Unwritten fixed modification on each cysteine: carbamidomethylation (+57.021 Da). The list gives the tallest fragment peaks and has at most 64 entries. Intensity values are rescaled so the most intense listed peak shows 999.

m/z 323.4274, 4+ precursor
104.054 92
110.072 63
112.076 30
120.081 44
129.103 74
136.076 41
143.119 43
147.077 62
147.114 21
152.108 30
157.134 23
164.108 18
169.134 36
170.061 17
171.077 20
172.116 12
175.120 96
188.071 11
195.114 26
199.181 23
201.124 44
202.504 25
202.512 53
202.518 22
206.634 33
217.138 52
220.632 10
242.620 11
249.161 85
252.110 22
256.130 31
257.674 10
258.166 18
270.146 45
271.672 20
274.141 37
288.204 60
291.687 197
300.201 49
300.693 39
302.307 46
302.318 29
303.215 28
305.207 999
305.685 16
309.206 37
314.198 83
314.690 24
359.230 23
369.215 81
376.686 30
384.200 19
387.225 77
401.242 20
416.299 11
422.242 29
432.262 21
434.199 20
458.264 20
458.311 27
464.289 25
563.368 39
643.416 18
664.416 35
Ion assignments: 175.120: y1, 303.215: y2, 416.299: y3, 563.368: y4, 664.416: y5, 401.242: y6++, 458.264: y7++, 217.138: a2, 104.054: immonium M, 110.072: immonium H, 120.081: immonium F
First choice: MLMNHTFIKR
Probability correct: 99%
Alternatives: none close
Molecular formula: C57H95N17O13S2; Theoretical neutral mass: 1289.6737 Da; Precursor mass error: +5.3 ppm; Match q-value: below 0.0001; From protein: Dual specificity mitogen-activated protein kinase kinase 2 (MAP2K2, Q17QH2); Residues: 362-371; Organism: Bos taurus; Measured neutral mass: 1289.680 Da

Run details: The sample originates from Bos taurus. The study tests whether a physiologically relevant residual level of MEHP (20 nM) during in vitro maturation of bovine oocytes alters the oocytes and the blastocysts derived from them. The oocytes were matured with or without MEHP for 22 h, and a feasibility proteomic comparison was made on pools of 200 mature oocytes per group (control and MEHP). Proteolysis: trypsin. Spectra were acquired on Q Exactive.